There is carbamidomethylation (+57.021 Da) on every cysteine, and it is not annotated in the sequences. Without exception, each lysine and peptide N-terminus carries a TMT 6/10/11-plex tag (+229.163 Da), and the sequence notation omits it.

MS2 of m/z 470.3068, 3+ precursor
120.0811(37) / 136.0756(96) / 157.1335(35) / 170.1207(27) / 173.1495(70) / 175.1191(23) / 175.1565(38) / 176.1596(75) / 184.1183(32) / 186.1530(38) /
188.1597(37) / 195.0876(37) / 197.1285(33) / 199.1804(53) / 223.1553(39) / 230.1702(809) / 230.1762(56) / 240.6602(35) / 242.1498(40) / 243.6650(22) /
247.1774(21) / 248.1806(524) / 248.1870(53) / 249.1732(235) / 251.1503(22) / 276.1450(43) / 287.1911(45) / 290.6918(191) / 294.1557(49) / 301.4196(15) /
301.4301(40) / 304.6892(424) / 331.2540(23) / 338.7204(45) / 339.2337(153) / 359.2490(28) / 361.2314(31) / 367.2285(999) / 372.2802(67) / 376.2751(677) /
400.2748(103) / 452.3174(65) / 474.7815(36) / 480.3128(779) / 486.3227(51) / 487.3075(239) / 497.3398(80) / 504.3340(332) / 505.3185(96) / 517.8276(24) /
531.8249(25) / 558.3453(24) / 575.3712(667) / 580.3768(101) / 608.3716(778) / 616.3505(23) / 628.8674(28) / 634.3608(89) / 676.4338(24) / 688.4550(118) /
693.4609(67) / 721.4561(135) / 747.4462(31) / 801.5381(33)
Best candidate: HLQLIAQK (very high, 99%)
Modifications: only the fixed ones | Formula: C59[13C]8H115N15[15N]2O15 | Explained intensity: 71% | From protein: NACHT and WD repeat domain-containing protein 2 (Nwd2, Q6P5U7) | Protein's organism: Mus musculus | Neutral mass: 1407.899 Da | Stretches of unproven order: none
Assignments: 184.1183 = b1^2; 230.1702 = tag ion; 240.6602 = b2^2; 242.1498 = internal LQ; 304.6892 = b3^2; 339.2337 = a1; 359.2490 = y1-NH3; 361.2314 = b4^2; 367.2285 = b1; 376.2751 = y1; 452.3174 = a2; 480.3128 = b2; 486.3227 = y2-H2O; 487.3075 = y2-NH3; 504.3340 = y2; 558.3453 = y3-NH3; 575.3712 = y3; 580.3768 = a3; 608.3716 = b3; 688.4550 = y4; 693.4609 = a4; 721.4561 = b4; 801.5381 = y5

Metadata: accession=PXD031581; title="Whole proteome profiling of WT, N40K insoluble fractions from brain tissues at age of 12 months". The specimen is from Mus musculus. Sample conditions: run type: fraction series; material: hippocampus; time: 12 months of age; extract: RIPA-insoluble fraction (8 M urea, 2% SDS); tmt mix: wild type and N40K transgenic; fraction: 29. The digesting enzyme was trypsin. Instrument = Q Exactive HF; fragmentation = HCD.